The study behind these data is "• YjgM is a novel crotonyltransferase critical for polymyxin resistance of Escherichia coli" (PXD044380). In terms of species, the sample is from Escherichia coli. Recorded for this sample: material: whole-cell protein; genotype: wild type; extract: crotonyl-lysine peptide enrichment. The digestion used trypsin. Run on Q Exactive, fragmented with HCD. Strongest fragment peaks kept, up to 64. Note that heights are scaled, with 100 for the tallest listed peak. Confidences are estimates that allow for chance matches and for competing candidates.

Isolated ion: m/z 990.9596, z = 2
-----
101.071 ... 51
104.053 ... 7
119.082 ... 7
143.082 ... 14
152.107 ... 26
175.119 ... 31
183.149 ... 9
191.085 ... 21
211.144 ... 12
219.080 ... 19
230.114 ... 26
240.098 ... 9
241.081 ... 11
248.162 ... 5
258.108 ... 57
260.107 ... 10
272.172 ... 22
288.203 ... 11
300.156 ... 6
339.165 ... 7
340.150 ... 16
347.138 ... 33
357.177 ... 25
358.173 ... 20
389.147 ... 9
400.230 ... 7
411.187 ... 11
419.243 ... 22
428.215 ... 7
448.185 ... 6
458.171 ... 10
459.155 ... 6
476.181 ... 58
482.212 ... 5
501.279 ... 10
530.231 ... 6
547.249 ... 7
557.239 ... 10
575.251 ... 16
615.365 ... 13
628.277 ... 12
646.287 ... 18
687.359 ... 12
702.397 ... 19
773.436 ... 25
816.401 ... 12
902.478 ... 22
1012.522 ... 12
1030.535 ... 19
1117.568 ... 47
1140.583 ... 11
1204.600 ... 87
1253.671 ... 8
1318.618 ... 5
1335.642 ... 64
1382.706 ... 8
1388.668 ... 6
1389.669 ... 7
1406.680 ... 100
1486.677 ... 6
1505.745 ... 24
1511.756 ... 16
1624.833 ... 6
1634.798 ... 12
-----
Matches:
1) SMQEVAMSSQEASK(cr)MLR, 99%
Mods: crotonylation on K14 | Precursor mass error: -3.4 ppm | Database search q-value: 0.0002 | Source protein: Biosynthetic arginine decarboxylase (speA, Q8XCX9) | Species: Escherichia coli | Neutral mass: 1979.905 Da | Stretches of unproven order: S1-M2
Marked peaks:
- 1406.680: y12
- 1204.600: y10
- 1335.642: y11
- 476.181: b4
- 258.108: int QE
- 101.071: Imm-Q
- 1117.568: y9
- 347.138: b3
- 175.119: y1
- 230.114: int QE-CO
- 773.436: y6
- 357.177: int QEV
- 1505.745: y13
- 902.478: y7
- 419.243: y3
- 191.085: a2
- 702.397: y5
- 1030.535: y8
- 219.080: b2
- 646.287: b6
- 575.251: b5
- 615.365: y4
- 1012.522: y8-H2O
- 628.277: b6-H2O
- 1634.798: y14
- 288.203: y2
- 557.239: b5-H2O
- 260.107: int MQ
- 458.171: b4-H2O
- 389.147: int MQE
- 240.098: int QE-H2O
- 1389.669: y12-H2O 13C
- 104.053: Imm-M
- 428.215: int QEVA
- 339.165: int QEV-H2O
- 1388.668: y12-H2O
- 459.155: b4-NH3
- 448.185: a4
- 300.156: int EVA
- 1318.618: y11-NH3